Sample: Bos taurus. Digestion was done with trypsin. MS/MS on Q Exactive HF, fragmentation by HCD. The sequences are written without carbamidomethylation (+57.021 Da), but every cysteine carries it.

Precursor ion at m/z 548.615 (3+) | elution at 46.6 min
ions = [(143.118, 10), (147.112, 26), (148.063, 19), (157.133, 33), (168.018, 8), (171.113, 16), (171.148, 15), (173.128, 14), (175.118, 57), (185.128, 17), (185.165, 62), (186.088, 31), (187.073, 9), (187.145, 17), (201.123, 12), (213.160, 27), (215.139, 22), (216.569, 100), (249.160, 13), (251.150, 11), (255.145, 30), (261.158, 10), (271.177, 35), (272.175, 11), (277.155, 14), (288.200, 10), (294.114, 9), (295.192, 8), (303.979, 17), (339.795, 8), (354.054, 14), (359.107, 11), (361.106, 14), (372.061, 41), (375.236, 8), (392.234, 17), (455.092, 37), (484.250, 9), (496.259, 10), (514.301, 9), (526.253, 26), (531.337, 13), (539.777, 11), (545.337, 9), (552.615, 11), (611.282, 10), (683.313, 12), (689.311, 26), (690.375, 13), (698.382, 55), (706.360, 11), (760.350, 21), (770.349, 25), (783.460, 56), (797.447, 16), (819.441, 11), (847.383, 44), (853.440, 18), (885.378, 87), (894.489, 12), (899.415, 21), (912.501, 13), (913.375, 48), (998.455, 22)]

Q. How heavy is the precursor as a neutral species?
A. In daltons, 1642.823, from (m/z − 1.00728) × 3.

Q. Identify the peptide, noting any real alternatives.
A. TIRTPEVSAYSYEK, 99%

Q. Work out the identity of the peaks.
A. y1 (147.112), a2 (187.145), b2 (215.139), y4 (526.253), y5 (689.311), b6 (698.382), y6 (760.350), b7 (797.447), y7 (847.383)

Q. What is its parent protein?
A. Microtubule associated protein 1B (MAP1B, A0A3Q1MTY6), residues 1958 to 1971.